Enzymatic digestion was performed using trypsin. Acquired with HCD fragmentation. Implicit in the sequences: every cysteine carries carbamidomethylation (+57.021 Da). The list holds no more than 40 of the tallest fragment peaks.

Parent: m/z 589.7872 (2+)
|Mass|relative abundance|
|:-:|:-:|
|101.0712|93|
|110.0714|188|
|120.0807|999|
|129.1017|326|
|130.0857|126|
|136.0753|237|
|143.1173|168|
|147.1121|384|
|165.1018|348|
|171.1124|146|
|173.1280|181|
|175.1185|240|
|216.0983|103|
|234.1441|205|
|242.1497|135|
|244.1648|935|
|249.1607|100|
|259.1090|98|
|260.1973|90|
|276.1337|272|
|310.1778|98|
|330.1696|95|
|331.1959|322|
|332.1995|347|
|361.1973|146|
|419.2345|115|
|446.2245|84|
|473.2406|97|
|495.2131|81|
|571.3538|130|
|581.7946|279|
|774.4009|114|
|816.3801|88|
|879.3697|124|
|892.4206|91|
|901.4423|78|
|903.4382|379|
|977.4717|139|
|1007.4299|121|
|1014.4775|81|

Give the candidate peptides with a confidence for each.
FQENTLSDPK, probability 0.99

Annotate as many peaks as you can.
101.0712 imm Q | 120.0807 imm F | 129.1017 y1-18 | 130.0857 y1-17 | 147.1121 y1 | 216.0983 internal-NT | 244.1648 y2 | 259.1090 b2-17 | 276.1337 b2 | 446.2245 y4 | 774.4009 y7 | 903.4382 y8 | 1014.4775 y9-17

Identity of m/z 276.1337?
m/z 276.1337 represents b2, namely the first 2 residues (FQ), charge 1+.

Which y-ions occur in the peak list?
y1, y2, y4, y7 and y8.

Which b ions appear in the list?
b2.